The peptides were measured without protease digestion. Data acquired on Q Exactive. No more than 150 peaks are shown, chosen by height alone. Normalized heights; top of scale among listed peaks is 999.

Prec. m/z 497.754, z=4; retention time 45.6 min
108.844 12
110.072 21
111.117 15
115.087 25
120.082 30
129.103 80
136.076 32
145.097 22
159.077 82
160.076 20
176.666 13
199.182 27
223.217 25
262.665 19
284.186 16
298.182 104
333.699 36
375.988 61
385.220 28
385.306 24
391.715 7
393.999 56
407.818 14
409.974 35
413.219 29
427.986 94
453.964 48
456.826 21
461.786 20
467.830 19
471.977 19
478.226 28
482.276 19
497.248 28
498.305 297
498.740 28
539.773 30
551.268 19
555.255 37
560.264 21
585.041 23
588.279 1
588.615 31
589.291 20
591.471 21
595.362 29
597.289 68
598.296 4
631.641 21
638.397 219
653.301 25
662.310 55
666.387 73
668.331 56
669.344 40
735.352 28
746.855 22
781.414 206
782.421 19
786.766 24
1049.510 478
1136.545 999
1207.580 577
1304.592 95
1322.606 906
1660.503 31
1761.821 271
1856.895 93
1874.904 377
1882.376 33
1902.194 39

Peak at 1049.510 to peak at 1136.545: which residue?
Observed difference: 87.035. Matching residue: serine (S). Residue mass: 87.032.

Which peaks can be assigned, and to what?
478.226 y4; 1049.510 y9; 1136.545 y10 +S; 1207.580 y11 +A; 1322.606 y12 +D; 1761.821 y16; 1874.904 y17 +L; 595.362 b5; 298.182 b5^2; 666.387 b6 +A; 333.699 b6^2; 781.414 b7 +D; 560.264 y10-NH3^2; 1304.592 y12-H2O; 653.301 y12-NH3^2; 1856.895 y17-H2O; 199.182 a2; 638.397 a6; 159.077 AS internal; 385.220 LRD internal; 782.421 b7 13C

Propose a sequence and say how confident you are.
1. LLRDPADASGTRWASSRE (near certain, 99%)

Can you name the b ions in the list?
b5, b6 and b7.

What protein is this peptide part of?
Secretogranin-1 (Chgb, P16014), residues 85 to 102.

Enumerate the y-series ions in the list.
y4, y9, y10, y11, y12, y16 and y17.